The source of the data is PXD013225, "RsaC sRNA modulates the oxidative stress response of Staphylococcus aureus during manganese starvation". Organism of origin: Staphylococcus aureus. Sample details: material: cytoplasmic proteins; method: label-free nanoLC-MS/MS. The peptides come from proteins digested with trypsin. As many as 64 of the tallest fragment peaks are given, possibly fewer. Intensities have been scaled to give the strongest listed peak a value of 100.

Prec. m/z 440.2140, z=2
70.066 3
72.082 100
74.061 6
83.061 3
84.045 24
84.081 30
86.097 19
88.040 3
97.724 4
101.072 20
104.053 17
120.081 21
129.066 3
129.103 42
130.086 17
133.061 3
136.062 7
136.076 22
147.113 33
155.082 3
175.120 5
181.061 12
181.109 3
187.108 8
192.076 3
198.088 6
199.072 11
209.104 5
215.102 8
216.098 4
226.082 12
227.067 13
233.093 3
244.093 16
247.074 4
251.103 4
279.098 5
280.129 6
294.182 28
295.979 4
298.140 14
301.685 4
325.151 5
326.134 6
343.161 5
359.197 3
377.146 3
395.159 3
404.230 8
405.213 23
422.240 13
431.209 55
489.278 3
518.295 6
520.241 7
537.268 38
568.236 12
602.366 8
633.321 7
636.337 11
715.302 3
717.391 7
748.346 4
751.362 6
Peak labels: y(1) 147.113, y(2) 294.182, y(3) 422.240, y(4) 537.268, y(5) 636.337, y(6) 751.362, b(2) 244.093, b(3) 343.161, y(1)-H2O 129.103, y(1)-NH3 130.086, y(3)-H2O 404.230, y(3)-NH3 405.213, y(4)-NH3 520.241, b(2)-H2O 226.082, b(2)-NH3 227.067, b(3)-H2O 325.151, b(3)-NH3 326.134, b(5)-H2O 568.236, b(6)-H2O 715.302, a(1) 101.072, a(2) 216.098, precursor-H2O++ 431.209, internal-DV-CO 187.108, internal-DV 215.102, immonium V 72.082, immonium Q-NH3 84.045, immonium K-NH3 84.081, immonium D 88.040, immonium F 120.081
Interpretation: QDVDQFK
Posterior probability: 99%
Precursor mass error: +0.1 ppm
Matched intensity: 72%
Bond coverage: 6 of 6
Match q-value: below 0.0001
Stretches of unproven order: none